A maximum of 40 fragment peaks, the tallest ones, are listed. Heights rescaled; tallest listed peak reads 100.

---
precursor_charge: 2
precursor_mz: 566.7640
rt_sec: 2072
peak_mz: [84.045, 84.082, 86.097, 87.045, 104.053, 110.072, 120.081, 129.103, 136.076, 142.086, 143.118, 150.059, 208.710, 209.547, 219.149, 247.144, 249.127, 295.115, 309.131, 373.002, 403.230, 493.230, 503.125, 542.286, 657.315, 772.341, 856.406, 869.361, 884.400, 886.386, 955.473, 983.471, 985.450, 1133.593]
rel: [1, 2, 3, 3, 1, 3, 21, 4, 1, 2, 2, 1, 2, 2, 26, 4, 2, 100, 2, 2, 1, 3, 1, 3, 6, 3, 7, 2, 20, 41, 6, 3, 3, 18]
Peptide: FVNDDRHVM
ID confidence: 99%
Molecular formula: C48H73N15O15S
Mass error: +0.3 ppm
Matched intensity: 51%
Backbone bonds with an ion: 7 of 8
Precursor neutral mass: 1131.513 Da
Order not fixed by the main ion series: R6-H7
Fragment assignments:
104.053: imm(M)
110.072: imm(H)
120.081: imm(F)
150.059: y1
219.149: a2
247.144: b2
249.127: y2
493.230: y8 2+
542.286: y4
657.315: y5
772.341: y6
856.406: a7
869.361: y7-NH3
884.400: b7
886.386: y7
955.473: a8
983.471: b8
985.450: y8

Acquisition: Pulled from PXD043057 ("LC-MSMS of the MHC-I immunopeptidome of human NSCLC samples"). The sample originates from Homo sapiens. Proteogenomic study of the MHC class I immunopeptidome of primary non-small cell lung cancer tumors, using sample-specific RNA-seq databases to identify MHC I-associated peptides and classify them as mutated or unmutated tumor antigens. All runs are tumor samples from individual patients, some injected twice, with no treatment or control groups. Sample conditions: material: lung tumor tissue; clinical group: non-small cell lung carcinoma; extract: MHC class I immunoprecipitation (W6/32), eluted peptides. No enzymatic digestion preceded the measurement of these peptides. Instrument: orbitrap.